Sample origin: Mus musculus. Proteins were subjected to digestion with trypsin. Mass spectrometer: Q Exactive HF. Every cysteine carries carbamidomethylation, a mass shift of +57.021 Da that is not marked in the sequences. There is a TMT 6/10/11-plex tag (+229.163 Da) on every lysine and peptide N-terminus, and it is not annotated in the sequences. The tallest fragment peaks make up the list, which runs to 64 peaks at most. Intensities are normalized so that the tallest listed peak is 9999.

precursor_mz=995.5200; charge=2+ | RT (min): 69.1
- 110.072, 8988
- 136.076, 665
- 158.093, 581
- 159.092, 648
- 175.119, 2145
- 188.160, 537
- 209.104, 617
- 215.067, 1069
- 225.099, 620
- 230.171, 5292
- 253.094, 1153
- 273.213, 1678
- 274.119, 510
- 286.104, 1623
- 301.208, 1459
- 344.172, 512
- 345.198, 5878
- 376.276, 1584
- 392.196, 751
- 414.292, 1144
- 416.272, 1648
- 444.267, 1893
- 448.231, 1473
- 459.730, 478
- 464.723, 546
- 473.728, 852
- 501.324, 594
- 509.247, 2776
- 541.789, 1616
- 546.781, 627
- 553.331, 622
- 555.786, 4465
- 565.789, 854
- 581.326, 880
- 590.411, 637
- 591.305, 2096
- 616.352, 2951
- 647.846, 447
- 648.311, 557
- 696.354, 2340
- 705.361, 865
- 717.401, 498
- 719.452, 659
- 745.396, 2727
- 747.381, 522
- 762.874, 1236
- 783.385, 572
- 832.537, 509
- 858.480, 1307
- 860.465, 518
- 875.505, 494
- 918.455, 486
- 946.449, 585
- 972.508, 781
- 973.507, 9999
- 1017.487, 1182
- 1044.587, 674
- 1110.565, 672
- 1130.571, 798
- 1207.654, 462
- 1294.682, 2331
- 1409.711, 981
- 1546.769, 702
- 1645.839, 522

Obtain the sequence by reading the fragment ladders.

A precursor at m/z 995.5200 with charge 2+ means a neutral mass of 1989.025 Da.

y series, C-terminal end first, starting from the mass of water plus a proton (19.018):
y1 175.119: +156.101 = R
y3 448.231: +273.112 = perhaps C(+57.02) + L/I, or S + W (order unknown)
y5 648.311: +200.080 = perhaps A + E (order unknown)
y6 747.381: +99.070 = V
y7 860.465: +113.084 = L/I
y9 1044.587: +184.122 = perhaps A + L/I (order unknown)
y10 1207.654: +163.067 = Y
y11 1294.682: +87.028 = S
y12 1409.711: +115.029 = D
y13 1546.769: +137.058 = H
y14 1645.839: +99.070 = V
MH+ exceeds the last y ion by 344.19, corresponding to D with the terminal +229.16

b ions: N-terminus first, starting mass one proton (1.007):
b1 345.198: +344.191 = D with the terminal +229.16
b2 444.267: +99.069 = V
b3 581.326: +137.059 = H
b4 696.354: +115.028 = D
b5 783.385: +87.031 = S
b6 946.449: +163.064 = Y
b7 1017.487: +71.038 = A
b8 1130.571: +113.084 = L/I

The steps fix DVHDSYALLV<200.080><273.112>R, where a mass stands for residues that they leave open. L is written for L/I.

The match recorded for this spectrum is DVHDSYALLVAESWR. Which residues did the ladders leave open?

200.080 Da is AE, whose residues add up to 200.080.
273.112 Da is SW, whose residues add up to 273.111.
Total: 1989.016 Da calculated, 1989.025 Da from the precursor.

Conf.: high
Peak identities:
imm. H 110.072
imm. Y 136.076
y1-NH3 158.093
imm. W 159.092
y1 175.119
int HD-CO 225.099
tag ion 230.171
int HD 253.094
int SW 274.119
y2-NH3 344.172
b1 345.198
a2 416.272
b2 444.267
y3 448.231
b7++ 509.247
a3 553.331
b8++ 565.789
b3 581.326
y11++ 647.846
y5 648.311
b4 696.354
y12++ 705.361
y6 747.381
b5 783.385
y7 860.465
a6 918.455
b6 946.449
b7 1017.487
y9 1044.587
b8 1130.571
y10 1207.654
y11 1294.682
y12 1409.711
y13 1546.769
y14 1645.839
Likely also present: AISDELDHALNDM[Oxidation]TSI (2+), giving b2 414.292, b3 501.324, b4 616.352, b5 745.396, b6 858.480, b7 973.507, b8 1110.565